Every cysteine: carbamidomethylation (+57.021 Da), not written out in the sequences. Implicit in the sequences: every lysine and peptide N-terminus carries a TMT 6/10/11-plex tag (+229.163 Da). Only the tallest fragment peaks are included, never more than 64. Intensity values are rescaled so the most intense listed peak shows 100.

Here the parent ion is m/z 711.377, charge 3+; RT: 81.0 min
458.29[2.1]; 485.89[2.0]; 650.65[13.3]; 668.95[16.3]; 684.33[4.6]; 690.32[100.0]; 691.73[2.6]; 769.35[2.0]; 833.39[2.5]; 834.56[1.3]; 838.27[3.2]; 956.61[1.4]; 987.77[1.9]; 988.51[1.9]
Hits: {"LDLAGRDLTDYM[+15.9949]M[+15.9949]K": "60%"}
Observed mass: 2131.109 Da
Ions assigned: {"y(4)": 833.39, "y(12)^2+": 838.27, "b(2)": 458.29, "b(7)^2+": 485.89, "b(10)^2+": 650.65, "y(4) isotope": 834.56}

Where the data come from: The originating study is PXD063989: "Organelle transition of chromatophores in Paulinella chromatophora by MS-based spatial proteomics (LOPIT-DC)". This sample is of Paulinella chromatophora origin. The protein sample was treated with trypsin for digestion. Spectra from Orbitrap Fusion Lumos, fragmentation method CID. Fragments were measured at unit resolution, so match them within 0.5 m/z.